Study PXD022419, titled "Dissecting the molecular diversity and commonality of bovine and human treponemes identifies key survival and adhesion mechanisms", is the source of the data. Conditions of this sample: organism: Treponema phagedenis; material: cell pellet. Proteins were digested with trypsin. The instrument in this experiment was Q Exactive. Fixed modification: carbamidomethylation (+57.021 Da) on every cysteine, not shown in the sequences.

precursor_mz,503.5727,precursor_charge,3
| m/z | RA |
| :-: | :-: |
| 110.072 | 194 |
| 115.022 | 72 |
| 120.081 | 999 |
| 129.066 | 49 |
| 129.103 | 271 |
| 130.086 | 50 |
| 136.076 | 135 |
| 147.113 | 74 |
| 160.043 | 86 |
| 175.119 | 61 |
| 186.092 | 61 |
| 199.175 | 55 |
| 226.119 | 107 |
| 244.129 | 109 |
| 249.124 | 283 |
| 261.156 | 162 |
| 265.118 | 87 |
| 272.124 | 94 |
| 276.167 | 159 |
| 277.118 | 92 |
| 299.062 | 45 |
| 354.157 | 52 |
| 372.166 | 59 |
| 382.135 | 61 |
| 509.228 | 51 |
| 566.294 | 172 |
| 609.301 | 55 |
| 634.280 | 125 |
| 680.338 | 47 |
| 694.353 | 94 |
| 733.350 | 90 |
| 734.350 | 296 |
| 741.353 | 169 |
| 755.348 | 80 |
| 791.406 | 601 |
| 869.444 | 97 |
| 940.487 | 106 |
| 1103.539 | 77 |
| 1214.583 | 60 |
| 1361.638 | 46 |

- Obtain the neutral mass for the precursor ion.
  Using (m/z − 1.00728) × 3, the mass is 1507.696 Da.

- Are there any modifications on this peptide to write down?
  No.

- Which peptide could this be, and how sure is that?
  FEEYAKDEHVNK (almost certain)

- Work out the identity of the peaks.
  147.113  y1 +K
261.156  y2 +N
741.353  y6
869.444  y7 +K
940.487  y8 +A
1103.539  y9 +Y
1361.638  y11 +EE
277.118  b2 +FE
129.103  y1-H2O
130.086  y1-NH3
244.129  y2-NH3
609.301  y5-NH3
1214.583  y10-H2O
249.124  a2
382.135  int DEH
110.072  immonium H
120.081  immonium F
136.076  immonium Y

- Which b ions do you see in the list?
  b2.

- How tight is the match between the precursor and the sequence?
  +1.3 ppm, based on a calculated m/z of 503.5721.

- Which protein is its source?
  Probable ATP-binding protein YbiT (FUT82_16520, A0AAE6M8D2, Treponema phagedenis), residues 525 to 536; number of other genes with the same peptide: 1.